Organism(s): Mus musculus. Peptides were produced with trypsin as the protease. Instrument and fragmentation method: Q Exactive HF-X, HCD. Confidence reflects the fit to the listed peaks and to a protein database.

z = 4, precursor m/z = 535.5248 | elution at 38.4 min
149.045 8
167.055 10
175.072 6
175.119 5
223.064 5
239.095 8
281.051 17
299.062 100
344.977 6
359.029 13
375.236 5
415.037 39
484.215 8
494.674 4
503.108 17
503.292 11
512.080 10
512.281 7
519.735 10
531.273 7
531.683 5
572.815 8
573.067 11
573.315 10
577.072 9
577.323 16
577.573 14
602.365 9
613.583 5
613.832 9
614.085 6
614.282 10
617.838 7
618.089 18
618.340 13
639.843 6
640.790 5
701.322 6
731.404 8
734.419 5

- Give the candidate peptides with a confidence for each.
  {"RGPTSDSHEALEKEVQSLR": 0.99}

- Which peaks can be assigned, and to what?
  y4 = 503.292 | b10 2+ = 519.735 | y5 = 602.365 | y6 = 731.404 | b9 2+ = 484.215 | parent-NH3 4+ = 531.273 | b7 = 701.322 | y3 = 375.236 | y1 = 175.119 | b12 2+ = 640.790

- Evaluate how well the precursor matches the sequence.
  Since the calculated m/z is 535.5252, the error works out to -0.7 ppm.

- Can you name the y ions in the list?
  y1, y3, y4, y5 and y6.